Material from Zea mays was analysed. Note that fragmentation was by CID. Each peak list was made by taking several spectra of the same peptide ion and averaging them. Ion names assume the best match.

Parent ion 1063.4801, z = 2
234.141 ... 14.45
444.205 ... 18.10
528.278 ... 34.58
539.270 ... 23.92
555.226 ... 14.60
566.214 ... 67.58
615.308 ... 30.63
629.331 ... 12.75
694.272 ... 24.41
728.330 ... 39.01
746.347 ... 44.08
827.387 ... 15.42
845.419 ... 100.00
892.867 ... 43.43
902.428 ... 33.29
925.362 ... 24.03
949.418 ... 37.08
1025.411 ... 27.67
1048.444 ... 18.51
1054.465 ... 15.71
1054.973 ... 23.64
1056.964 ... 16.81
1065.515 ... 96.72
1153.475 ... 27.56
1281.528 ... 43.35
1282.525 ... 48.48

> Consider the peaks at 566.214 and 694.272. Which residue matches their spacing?
The step is 128.058; glutamine (Q) has residue mass 128.059 and matches it.

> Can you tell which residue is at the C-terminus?
Lysine, K.

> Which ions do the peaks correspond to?
ion	m/z
y2	234.14
y5	566.21
y6	694.27
y9	1025.41
y10	1153.48
y12	1281.53
y16^2+	892.87
y17^2+	949.42
b4	528.28
b5	615.31
b6	746.35
b7	845.42
b8	902.43
b6-H2O	728.33
b7-H2O	827.39
prec-H2O^2+	1054.47
prec-NH3^2+	1054.97
y12 iso1	1282.53

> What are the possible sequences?
  EVIWSMVGAQTTEQGDC[+57.0215]SK (99%)

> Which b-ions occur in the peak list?
b4, b5, b6, b7 and b8.

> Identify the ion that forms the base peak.
Identity of m/z 845.419: b7 - the first 7 residues (EVIWSMV), charge 1+.

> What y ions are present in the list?
y2, y5, y6, y9, y10, y12, y16 and y17.